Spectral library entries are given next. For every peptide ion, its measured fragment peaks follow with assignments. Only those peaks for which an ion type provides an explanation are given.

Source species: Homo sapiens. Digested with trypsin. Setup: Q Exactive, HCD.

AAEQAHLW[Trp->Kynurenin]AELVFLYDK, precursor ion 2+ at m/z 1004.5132
[101.072, 19] "imm. Q" | [102.056, 19] "imm. E" | [110.072, 81] "imm. H" | [115.087, 15] "a2" | [120.081, 100] "imm. F" | [129.103, 56] "y1-H2O" | [130.087, 44] "y1-NH3" | [136.076, 65] "imm. Y" |
[143.082, 26] "b2" | [147.113, 75] "y1" | [159.092, 27] "imm. W" | [201.087, 14] "int AE" | [209.103, 18] "int AH" | [223.156, 26] "int HL-CO" | [233.165, 28] "int FL-CO" | [240.098, 21] "int EQ-H2O" |
[251.150, 35] "int HL" | [258.109, 24] "int EQ" | [261.160, 29] "int FL" | [262.140, 83] "y2" | [272.125, 18] "b3" | [392.183, 12] "int LYD" | [400.184, 13] "b4" | [425.204, 77] "y3" |
[471.222, 23] "b5" | [538.289, 44] "y4" | [556.263, 13] "b10 2+" | [580.285, 34] "a6" | [608.280, 57] "b6" | [612.806, 33] "b11 2+" | [685.359, 58] "y5" | [693.370, 19] "a7" |
[721.365, 47] "b7" | [769.408, 12] "y12 2+" | [784.427, 15] "y6" | [911.440, 21] "b8" | [1097.593, 13] "y9" | [1111.518, 30] "b10" | [1224.607, 29] "b11" | [1287.666, 31] "y10" |
[1323.675, 19] "b12" | [1400.748, 16] "y11"
Probability correct: 90%

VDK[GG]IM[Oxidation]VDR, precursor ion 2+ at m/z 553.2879
[175.119, 90] "y1" | [187.108, 31] "a2" | [215.103, 21] "b2" | [290.147, 48] "y2" | [389.216, 75] "y3" | [414.242, 20] "y6-CH4SO 2+" | [446.241, 39] "y6 2+" | [457.242, 35] "b3" |
[471.257, 14] "int DK[GG]I" | [472.253, 100] "y4-CH4SO" | [503.754, 19] "y7 2+" | [536.252, 95] "y4" | [570.325, 11] "b4" | [585.337, 90] "y5-CH4SO" | [649.336, 83] "y5" | [827.474, 22] "y6-CH4SO" |
[891.473, 17] "y6" | [942.504, 27] "y7-CH4SO" | [1006.500, 21] "y7"
Probability correct: 99%